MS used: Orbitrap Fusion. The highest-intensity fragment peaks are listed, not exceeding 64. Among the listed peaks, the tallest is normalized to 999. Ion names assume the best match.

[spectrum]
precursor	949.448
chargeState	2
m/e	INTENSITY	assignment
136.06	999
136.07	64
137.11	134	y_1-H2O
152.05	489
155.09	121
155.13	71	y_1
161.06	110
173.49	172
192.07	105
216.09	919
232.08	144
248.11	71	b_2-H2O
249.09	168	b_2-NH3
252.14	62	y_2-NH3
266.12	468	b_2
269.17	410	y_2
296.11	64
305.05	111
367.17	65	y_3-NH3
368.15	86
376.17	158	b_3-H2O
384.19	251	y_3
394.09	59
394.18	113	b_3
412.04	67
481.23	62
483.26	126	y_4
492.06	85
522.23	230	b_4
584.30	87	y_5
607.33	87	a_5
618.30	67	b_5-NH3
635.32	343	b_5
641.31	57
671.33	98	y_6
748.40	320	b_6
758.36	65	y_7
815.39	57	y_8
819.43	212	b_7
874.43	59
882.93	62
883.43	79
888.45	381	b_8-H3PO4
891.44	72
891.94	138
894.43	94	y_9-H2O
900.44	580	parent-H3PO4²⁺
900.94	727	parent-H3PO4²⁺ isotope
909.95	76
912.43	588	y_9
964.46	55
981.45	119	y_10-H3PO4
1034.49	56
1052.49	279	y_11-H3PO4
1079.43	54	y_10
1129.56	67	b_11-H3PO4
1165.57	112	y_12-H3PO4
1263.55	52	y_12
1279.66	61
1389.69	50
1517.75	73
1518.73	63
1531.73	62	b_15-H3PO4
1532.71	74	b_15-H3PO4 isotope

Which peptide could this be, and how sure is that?
HQQQLLAS[Phospho]PGSSTVDNK[Label:13C(6)15N(2)] (high)

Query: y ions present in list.
y1, y2, y3, y4, y5, y6, y7, y8, y9, y10 and y12.

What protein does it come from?
Exportin-4 (XPO4, Q9C0E2), residues 514 to 530.

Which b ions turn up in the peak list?
b2, b3, b4, b5, b6 and b7.